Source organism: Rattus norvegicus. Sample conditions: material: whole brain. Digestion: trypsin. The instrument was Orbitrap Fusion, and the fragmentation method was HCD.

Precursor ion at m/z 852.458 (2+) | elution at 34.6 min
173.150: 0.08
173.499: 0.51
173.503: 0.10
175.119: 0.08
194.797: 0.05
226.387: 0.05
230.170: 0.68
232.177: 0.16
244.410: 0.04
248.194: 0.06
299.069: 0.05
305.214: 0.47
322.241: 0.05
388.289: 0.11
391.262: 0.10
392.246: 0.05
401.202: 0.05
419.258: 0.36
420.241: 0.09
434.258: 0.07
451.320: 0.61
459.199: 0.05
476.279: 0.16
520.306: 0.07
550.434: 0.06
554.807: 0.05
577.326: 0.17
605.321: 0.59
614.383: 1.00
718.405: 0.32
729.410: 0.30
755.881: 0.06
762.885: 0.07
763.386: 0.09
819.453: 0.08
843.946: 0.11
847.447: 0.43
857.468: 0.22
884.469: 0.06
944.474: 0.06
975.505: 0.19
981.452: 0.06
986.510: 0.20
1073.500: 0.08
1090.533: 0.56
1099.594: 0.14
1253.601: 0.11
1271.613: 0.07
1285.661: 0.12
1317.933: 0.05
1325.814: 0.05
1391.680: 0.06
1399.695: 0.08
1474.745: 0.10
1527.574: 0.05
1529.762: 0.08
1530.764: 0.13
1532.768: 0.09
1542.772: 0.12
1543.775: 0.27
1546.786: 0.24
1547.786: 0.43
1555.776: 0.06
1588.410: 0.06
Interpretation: (tmtpro)-NGELEQDYK(tmtpro)
Conf.: 0.99
Modifications: a TMTpro tag on the N-terminus and a TMTpro tag on K9
Intensity explained: 57%
Bond coverage: 8 of 8
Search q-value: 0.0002
Observed mass: 1702.901 Da
Residues whose order the peaks leave open: none
Labelled peaks:
mz,ion
305.214,intact tag
391.262,a1
419.258,b1
451.320,y1
476.279,b2
577.326,a3
605.321,b3
614.383,y2
718.405,b4
729.410,y3
819.453,a5
843.946,parent-NH3²⁺
847.447,b5
857.468,y4
975.505,b6
986.510,y5
1073.500,b7-NH3
1090.533,b7
1099.594,y6
1253.601,b8
1285.661,y8